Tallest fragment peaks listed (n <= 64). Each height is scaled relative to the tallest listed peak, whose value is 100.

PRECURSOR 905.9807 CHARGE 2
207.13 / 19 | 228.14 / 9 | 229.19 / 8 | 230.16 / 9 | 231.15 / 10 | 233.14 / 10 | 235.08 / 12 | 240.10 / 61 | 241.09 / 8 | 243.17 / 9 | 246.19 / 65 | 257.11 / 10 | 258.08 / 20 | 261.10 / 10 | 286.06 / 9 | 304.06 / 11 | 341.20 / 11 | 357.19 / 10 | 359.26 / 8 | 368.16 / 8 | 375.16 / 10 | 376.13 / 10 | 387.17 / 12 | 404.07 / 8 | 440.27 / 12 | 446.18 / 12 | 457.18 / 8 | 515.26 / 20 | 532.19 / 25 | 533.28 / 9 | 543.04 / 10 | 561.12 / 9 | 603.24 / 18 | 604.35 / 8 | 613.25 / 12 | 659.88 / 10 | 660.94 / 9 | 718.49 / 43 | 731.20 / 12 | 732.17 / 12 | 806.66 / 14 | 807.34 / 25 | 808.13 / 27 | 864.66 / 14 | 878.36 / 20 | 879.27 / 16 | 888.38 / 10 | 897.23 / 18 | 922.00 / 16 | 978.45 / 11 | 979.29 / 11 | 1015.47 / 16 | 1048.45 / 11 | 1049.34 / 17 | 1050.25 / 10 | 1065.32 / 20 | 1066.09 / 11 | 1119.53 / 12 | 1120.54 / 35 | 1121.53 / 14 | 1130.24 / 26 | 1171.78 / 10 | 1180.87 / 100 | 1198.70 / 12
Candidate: LFDRVPEVLEFYQR, good, 90%
PTMs: none; Elemental formula: C85H127N21O23; Mass error: +3.0 ppm; Bonds covered: 5 of 13; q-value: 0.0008; Species: Bacillus subtilis; Residues the ladder does not order: L1-F2, P6-E10, F11-R14
Fragment annotation: a2 = 233.14, b2-H2O = 243.17, b2 = 261.10, b4-NH3 = 515.26, b4 = 532.19, b4 13C = 533.28, y4 or b5-H2O = 613.25, y11(2+) = 718.49, precursor-H2O(2+) = 897.23, y9 = 1180.87, b10 = 1198.70

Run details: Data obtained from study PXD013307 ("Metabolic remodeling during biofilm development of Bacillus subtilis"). Biological source: Bacillus subtilis subsp. subtilis NCIB 3610 = ATCC 6051 = DSM 10. Recorded for this sample: strain: NCIB 3610; material: pellicle biofilm cells; time: 32 h. The protease here was trypsin. Method used for fragmentation: HCD. Fragment m/z values are accurate only to about 0.5.